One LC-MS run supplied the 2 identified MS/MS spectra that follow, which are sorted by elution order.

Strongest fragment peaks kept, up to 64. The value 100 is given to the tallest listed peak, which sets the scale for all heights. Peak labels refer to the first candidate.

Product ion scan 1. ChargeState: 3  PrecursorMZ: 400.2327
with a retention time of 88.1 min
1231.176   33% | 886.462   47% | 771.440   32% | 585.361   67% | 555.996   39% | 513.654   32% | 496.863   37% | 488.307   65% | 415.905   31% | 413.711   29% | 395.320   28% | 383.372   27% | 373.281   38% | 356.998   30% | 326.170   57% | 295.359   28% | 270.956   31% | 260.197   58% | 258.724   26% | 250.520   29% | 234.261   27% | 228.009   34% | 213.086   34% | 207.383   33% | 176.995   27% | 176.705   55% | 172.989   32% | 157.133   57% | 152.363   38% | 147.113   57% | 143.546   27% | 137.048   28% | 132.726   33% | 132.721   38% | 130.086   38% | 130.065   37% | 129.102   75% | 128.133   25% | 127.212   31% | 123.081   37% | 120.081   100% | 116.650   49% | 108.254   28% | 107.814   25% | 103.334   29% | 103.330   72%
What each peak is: 129.102 is y1-H2O; 130.086 is y1-NH3; 147.113 is y1; 157.133 is a2; 260.197 is y2; 326.170 is int. PDL; 373.281 is y3; 413.711 is b7²⁺; 488.307 is y4; 585.361 is y5; 771.440 is y6; 886.462 is y7
Call: ALKDWPDLLK
Match probability: 99%
Modifications: none
Elemental formula: C57H91N13O15
Calculated monoisotopic mass: 1197.6758 Da
Precursor error: +0.4 ppm
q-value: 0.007

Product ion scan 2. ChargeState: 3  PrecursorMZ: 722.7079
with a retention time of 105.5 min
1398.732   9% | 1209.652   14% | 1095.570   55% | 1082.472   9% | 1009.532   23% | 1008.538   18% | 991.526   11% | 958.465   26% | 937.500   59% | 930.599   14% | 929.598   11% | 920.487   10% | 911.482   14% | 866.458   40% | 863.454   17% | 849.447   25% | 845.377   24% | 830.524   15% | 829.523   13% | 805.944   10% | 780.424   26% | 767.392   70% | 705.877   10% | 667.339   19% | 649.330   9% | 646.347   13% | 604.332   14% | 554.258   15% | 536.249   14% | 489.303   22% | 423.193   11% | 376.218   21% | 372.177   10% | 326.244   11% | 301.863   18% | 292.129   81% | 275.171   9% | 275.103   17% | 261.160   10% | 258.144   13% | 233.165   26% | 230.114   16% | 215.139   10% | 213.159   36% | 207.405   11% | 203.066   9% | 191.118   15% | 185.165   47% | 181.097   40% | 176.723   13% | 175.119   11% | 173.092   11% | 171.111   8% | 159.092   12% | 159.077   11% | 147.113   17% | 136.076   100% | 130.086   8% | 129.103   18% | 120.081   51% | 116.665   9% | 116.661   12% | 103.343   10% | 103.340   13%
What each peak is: 129.103 is y1-H2O; 130.086 is y1-NH3; 136.076 is imm Y; 147.113 is y1; 159.077 is int. SA; 171.111 is int. AV; 215.139 is int. TL; 230.114 is int. TQ; 258.144 is y2-NH3; 275.103 is b2-NH3; 275.171 is y2; 292.129 is b2; 376.218 is y3; 489.303 is y4; 554.258 is int. PPGSNT; 604.332 is y5; 767.392 is y6; 845.377 is b8; 866.458 is y7; 937.500 is y8; 958.465 is b9; 1008.538 is y9; 1095.570 is y10
Call: YQPPGSNTLLSAAVYDLTQK
Match probability: 99%
Modifications: none
Elemental formula: C97H152N24O32
Calculated monoisotopic mass: 2165.1004 Da
Precursor error: +0.7 ppm
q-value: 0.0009

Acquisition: The protein sample was treated with trypsin for digestion. The peptides were measured on Q Exactive HF.